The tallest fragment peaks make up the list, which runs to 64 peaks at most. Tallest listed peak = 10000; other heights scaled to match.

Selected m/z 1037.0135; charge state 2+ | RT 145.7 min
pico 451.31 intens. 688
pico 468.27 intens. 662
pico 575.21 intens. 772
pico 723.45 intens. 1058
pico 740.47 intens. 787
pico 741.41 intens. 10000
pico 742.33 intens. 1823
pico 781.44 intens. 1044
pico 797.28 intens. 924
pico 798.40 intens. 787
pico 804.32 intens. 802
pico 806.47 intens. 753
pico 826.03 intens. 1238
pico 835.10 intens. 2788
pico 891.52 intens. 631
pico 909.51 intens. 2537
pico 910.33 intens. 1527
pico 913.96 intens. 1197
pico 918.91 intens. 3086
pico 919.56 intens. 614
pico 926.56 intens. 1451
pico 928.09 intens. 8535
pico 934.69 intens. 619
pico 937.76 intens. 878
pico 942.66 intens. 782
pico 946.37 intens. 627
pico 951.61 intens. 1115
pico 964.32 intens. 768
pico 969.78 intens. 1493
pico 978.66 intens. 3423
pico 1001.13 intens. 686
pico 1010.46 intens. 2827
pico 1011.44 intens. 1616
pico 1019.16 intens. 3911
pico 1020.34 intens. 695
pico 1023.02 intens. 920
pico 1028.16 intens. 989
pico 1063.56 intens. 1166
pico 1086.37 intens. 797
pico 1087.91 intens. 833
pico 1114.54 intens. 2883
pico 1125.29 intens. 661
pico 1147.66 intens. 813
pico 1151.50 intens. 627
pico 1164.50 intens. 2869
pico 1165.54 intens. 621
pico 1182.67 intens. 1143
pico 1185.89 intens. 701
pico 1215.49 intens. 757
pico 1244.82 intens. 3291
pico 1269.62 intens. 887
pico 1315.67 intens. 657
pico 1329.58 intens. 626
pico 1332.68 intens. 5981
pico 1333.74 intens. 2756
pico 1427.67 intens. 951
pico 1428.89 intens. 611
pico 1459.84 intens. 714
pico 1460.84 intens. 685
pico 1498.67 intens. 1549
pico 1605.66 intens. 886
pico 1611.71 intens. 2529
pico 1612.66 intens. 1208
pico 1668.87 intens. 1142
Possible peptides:
- [TMTpro]-YDSAPATDGSGTALGWTV: 99%
Mods: a TMTpro tag on the N-terminus
Chemical formula: C85[13C]7H138N20[15N]2O32
Theoretical neutral mass: 2072.0023 Da
Cleavages seen: 10 of 17
Specificity: one end was not made by the enzyme
Assigned peaks:
pico 451.31 intens. 688 [?]
pico 468.27 intens. 662 [b1+]
pico 575.21 intens. 772 [y5+]
pico 723.45 intens. 1058 [b4-H2O+]
pico 740.47 intens. 787 [?]
pico 741.41 intens. 10000 [b4+]
pico 742.33 intens. 1823 [b4+ 13C]
pico 781.44 intens. 1044 [?]
pico 797.28 intens. 924 [?]
pico 798.40 intens. 787 [?]
pico 804.32 intens. 802 [y8+]
pico 806.47 intens. 753 [?]
pico 826.03 intens. 1238 [?]
pico 835.10 intens. 2788 [?]
pico 891.52 intens. 631 [?]
pico 909.51 intens. 2537 [b6+]
pico 910.33 intens. 1527 [b6+ 13C]
pico 913.96 intens. 1197 [?]
pico 918.91 intens. 3086 [?]
pico 919.56 intens. 614 [?]
pico 926.56 intens. 1451 [?]
pico 928.09 intens. 8535 [?]
pico 934.69 intens. 619 [?]
pico 937.76 intens. 878 [?]
pico 942.66 intens. 782 [?]
pico 946.37 intens. 627 [?]
pico 951.61 intens. 1115 [?]
pico 964.32 intens. 768 [?]
pico 969.78 intens. 1493 [?]
pico 978.66 intens. 3423 [?]
pico 1001.13 intens. 686 [?]
pico 1010.46 intens. 2827 [b7+]
pico 1011.44 intens. 1616 [b7+ 13C]
pico 1019.16 intens. 3911 [?]
pico 1020.34 intens. 695 [?]
pico 1023.02 intens. 920 [?]
pico 1028.16 intens. 989 [prec-H2O++]
pico 1063.56 intens. 1166 [y11+]
pico 1086.37 intens. 797 [?]
pico 1087.91 intens. 833 [?]
pico 1114.54 intens. 2883 [?]
pico 1125.29 intens. 661 [?]
pico 1147.66 intens. 813 [?]
pico 1151.50 intens. 627 [?]
pico 1164.50 intens. 2869 [y12+]
pico 1165.54 intens. 621 [y12+ 13C]
pico 1182.67 intens. 1143 [b9+]
pico 1185.89 intens. 701 [?]
pico 1215.49 intens. 757 [?]
pico 1244.82 intens. 3291 [?]
pico 1269.62 intens. 887 [b10+]
pico 1315.67 intens. 657 [?]
pico 1329.58 intens. 626 [?]
pico 1332.68 intens. 5981 [y14+]
pico 1333.74 intens. 2756 [y14+ 13C]
pico 1427.67 intens. 951 [b12+]
pico 1428.89 intens. 611 [?]
pico 1459.84 intens. 714 [?]
pico 1460.84 intens. 685 [?]
pico 1498.67 intens. 1549 [b13+]
pico 1605.66 intens. 886 [y17+]
pico 1611.71 intens. 2529 [b14+]
pico 1612.66 intens. 1208 [b14+ 13C]
pico 1668.87 intens. 1142 [b15+]

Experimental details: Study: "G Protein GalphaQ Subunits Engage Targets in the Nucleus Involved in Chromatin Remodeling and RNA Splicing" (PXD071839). Species sampled: Homo sapiens. Recorded for this sample: strain: HEK293A; material: cells; extract: streptavidin pulldown of biotinylated proteins; multiplexed conditions: Galphaq(Q209L)-TurboID, Galphaq(wild type)-TurboID, TurboID-CaaX control. The digestion used trypsin. Note that the data were acquired on Orbitrap Fusion with CID fragmentation. Low-resolution MS/MS; allow 0.5 m/z on fragment masses.